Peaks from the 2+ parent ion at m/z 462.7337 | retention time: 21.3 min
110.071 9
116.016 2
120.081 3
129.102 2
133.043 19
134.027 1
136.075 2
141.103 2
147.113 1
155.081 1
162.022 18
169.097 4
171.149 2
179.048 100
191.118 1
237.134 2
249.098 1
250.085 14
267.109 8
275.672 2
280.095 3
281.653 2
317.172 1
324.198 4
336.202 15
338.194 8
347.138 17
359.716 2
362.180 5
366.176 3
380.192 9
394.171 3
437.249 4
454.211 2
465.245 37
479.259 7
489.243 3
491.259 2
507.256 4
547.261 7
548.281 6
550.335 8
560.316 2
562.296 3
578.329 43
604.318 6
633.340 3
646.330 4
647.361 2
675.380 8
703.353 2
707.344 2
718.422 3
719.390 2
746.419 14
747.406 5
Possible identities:
1) VVHELPAC[Carbamidomethyl] (firm)
Formula: C40H65N11O12S | Precursor error: -0.7 ppm | Cleavages seen: 5 of 7 | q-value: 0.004 | Measured neutral mass: 923.453 Da | Peptide ends: one end was not made by the enzyme | Stretches of unproven order: V1-H3
Peaks accounted for: 110.071 imm(H) | 133.043 imm(C(cam)) | 141.103 internal-PA-CO | 169.097 internal-PA | 171.149 a2 | 179.048 y1 | 237.134 internal-VH | 249.098 internal-HE-H2O | 250.085 y2 | 267.109 internal-HE | 336.202 b3 | 338.194 b6 2+ | 347.138 y3 | 362.180 internal-HEL-H2O | 366.176 internal-VHE | 380.192 internal-HEL | 437.249 a4 | 465.245 b4 | 479.259 internal-VHEL | 550.335 a5 | 560.316 b5-H2O | 578.329 b5 | 675.380 b6 | 718.422 a7 | 746.419 b7

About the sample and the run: Conditions of this sample: run type: standard; material: synthetic tryptic peptide pool. Spectra were acquired by HCD fragmentation; the instrument was Orbitrap Fusion ETD. These are synthetic peptides, not a digest.